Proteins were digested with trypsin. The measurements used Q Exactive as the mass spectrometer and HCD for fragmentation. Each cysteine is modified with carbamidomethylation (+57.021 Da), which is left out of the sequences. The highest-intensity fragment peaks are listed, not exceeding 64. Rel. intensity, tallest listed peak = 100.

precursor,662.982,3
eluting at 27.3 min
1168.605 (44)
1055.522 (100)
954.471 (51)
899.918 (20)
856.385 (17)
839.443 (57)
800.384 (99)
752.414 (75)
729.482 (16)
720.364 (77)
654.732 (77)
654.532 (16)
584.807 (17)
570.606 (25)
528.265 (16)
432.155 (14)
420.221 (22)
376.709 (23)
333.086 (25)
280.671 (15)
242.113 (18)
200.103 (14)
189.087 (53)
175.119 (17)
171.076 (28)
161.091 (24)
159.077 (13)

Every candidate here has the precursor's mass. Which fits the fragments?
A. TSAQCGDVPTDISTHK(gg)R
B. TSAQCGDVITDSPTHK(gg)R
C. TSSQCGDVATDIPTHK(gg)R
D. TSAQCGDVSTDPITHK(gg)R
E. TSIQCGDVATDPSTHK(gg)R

Chosen: B (TSAQCGDVITDSPTHK(gg)R). b and y ion matches: 7 for A, 14 for B, 5 for C, 7 for D and 8 for E.

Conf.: 99%
Annotation: 175.119 y(1), 752.414 y(5), 376.709 y(5)++, 839.443 y(6), 420.221 y(6)++, 954.471 y(7), 1055.522 y(8), 528.265 y(8)++, 1168.605 y(9), 584.807 y(9)++, 720.364 y(12)++, 800.384 y(13)++, 899.918 y(15)++, 189.087 b(2), 171.076 b(2)-H2O, 242.113 b(3)-H2O, 161.091 a(2), 159.077 SA internal, 200.103 AQ internal, 333.086 CGD internal, 432.155 CGDV internal